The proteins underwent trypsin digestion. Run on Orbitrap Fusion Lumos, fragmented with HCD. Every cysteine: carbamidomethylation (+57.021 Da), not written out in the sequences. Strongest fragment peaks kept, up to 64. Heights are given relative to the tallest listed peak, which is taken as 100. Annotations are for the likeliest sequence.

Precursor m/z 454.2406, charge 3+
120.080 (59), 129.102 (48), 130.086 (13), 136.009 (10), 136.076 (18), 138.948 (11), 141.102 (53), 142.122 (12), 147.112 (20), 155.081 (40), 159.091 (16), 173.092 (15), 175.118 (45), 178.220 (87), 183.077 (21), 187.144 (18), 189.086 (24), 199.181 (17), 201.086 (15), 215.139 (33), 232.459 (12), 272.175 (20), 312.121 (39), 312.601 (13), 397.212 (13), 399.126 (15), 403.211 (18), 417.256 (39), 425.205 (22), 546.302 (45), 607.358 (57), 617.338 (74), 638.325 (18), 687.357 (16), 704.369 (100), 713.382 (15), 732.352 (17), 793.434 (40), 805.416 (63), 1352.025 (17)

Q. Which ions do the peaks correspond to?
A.
a2	173.092
y1	175.118
b2-H2O	183.077
int. LT-CO	187.144
int. TS	189.086
b2	201.086
int. LT	215.139
b3-H2O	312.121
y6²⁺	403.211
y2	417.256
b4-H2O	425.205
y3	546.302
y4	617.338
y5	704.369
y6	805.416

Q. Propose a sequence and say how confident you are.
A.
* EAELLTSAEK(gg)R: 99%

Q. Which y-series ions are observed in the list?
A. y1, y2, y3, y4, y5 and y6.

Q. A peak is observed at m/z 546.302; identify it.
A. The peak at m/z 546.302 belongs to y3, i.e. the last 3 residues (EKR), charge 1+.

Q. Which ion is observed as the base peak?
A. m/z 704.369 is assigned as y5, that is, the last 5 residues (SAEKR), charge 1+.